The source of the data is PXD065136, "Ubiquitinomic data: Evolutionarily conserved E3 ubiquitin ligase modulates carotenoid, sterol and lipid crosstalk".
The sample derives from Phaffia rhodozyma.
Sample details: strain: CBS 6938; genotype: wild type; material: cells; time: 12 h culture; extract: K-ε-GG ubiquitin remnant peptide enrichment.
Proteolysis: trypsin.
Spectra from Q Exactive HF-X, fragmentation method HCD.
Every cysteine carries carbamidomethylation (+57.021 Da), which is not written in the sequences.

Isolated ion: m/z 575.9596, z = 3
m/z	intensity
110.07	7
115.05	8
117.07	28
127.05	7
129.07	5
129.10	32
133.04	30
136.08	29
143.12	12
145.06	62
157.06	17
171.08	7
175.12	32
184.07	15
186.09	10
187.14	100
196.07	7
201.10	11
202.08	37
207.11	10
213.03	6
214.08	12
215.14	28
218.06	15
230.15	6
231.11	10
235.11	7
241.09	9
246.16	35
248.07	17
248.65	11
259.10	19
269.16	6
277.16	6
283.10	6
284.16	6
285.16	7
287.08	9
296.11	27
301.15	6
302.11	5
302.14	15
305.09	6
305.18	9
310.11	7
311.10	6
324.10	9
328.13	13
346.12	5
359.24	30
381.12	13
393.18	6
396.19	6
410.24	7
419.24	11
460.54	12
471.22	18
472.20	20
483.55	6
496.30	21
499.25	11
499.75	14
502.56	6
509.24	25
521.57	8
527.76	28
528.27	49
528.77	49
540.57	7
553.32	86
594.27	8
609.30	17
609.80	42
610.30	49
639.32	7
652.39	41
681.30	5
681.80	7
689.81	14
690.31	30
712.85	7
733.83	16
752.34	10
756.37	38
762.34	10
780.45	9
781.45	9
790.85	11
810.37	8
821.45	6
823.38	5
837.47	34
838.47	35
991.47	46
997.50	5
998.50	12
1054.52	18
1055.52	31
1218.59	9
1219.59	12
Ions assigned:
y1-H2O	129.10
a2	187.14
b2	215.14
y2-H2O	230.15
b3-H2O	284.16
y3	305.18
y6	594.27
y14 2+	639.32
y15 2+	712.85
y8	752.34
y16 2+	756.37
y9	823.38
y11	991.47
Peptide: TLSFGTKPAASASSDGTK
Chance of being right: 0.90
Other candidates: -
PTMs: none
Precursor mass error: -0.6 ppm
Share of listed intensity explained: 17%
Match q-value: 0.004
Organism: Phaffia rhodozyma
Residues whose order the peaks leave open: T1-L2, G5-K7, P8-A9, S11-A12, S13-D15, G16-K18